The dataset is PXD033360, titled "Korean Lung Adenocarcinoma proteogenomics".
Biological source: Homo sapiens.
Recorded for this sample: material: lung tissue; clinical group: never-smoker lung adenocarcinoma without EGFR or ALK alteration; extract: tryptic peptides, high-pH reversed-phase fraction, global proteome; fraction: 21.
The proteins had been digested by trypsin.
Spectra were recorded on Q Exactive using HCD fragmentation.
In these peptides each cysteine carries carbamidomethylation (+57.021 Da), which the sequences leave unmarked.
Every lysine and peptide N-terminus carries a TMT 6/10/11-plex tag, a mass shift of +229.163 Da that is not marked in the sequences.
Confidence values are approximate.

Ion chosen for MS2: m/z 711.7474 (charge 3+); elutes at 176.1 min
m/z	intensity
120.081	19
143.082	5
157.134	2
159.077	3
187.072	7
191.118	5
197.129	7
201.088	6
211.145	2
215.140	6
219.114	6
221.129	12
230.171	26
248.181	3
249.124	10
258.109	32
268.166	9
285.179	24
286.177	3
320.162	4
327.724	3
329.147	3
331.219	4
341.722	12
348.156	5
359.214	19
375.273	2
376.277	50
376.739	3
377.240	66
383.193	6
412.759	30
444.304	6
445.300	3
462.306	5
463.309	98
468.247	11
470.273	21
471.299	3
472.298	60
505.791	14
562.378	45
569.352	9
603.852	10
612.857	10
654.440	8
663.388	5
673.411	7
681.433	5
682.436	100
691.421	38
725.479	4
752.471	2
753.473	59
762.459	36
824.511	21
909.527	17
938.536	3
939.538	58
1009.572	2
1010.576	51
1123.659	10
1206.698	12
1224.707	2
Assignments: 376.277 [y(1) +K], 463.309 [y(2) +S], 562.378 [y(3) +V], 691.421 [y(4) +E], 762.459 [y(5) +A], 909.527 [y(6) +F], 505.791 [y(7)++ +T], 359.214 [b(1) +E], 472.298 [b(2) +L], 569.352 [b(3) +P], 682.436 [b(4) +L], 753.473 [b(5) +A], 824.511 [b(6) +A], 939.538 [b(7) +D], 1010.576 [b(8) +A], 1123.659 [b(9) +L], 1224.707 [b(10) +T], 445.300 [y(2)-H2O], 673.411 [y(4)-H2O], 1206.698 [b(10)-H2O], 331.219 [a(1)], 444.304 [a(2)], 654.440 [a(4)], 725.479 [a(5)], 143.082 [AA internal], 159.077 [AD-CO internal], 187.072 [AD internal], 191.118 [FA-CO internal], 197.129 [LT-H2O internal], 201.088 [AE internal], 211.145 [LP internal], 215.140 [LT internal], 219.114 [FA internal], 221.129 [TF-CO internal], 249.124 [TF internal], 258.109 [AAD internal], 268.166 [ALT-H2O internal], 286.177 [ALT internal], 320.162 [TFA internal], 329.147 [AADA internal], 348.156 [FAE internal], 468.247 [PLAAD internal], 120.081 [imm. F], 230.171 [whole tag]
Ranking:
1. ELPLAADALTFAEVSK | 0.99
Formula: C92[13C]8H163N19[15N]2O29; Theoretical neutral mass: 2132.2135 Da; Error: +3.2 ppm; Bonds covered: 15 of 15; Protein match: Plakophilin-3 (PKP3, Q9Y446); Location: 579-594